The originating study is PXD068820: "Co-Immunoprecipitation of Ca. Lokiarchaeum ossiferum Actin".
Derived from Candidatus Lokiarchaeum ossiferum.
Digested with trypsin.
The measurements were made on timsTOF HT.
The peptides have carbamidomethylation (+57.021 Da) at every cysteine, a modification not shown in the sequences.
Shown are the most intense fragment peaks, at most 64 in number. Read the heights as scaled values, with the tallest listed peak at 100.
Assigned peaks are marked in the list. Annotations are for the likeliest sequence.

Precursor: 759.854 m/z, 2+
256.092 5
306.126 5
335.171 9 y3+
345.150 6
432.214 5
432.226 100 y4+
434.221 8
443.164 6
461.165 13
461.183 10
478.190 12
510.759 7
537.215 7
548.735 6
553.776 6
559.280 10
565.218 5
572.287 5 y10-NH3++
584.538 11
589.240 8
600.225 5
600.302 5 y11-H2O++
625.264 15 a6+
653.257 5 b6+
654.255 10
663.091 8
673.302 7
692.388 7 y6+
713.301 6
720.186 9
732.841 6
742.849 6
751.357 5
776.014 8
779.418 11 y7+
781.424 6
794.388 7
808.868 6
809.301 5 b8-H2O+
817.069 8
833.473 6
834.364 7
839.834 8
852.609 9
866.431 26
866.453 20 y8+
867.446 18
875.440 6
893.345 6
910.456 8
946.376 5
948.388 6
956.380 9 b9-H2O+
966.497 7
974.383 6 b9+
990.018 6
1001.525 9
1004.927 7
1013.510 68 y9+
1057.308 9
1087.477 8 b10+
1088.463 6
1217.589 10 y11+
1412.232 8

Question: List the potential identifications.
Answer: DGEGFFSSFIPMGK
Chance of being right: 99%
Alternatives: n/a

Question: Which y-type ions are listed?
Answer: y3, y4, y6, y7, y8, y9 and y11.

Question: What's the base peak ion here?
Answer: The peak at m/z 432.226 belongs to y4+, i.e. the last 4 residues (PMGK), charge 1+.

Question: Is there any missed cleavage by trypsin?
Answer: No site was missed.

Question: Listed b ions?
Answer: b6, b9 and b10.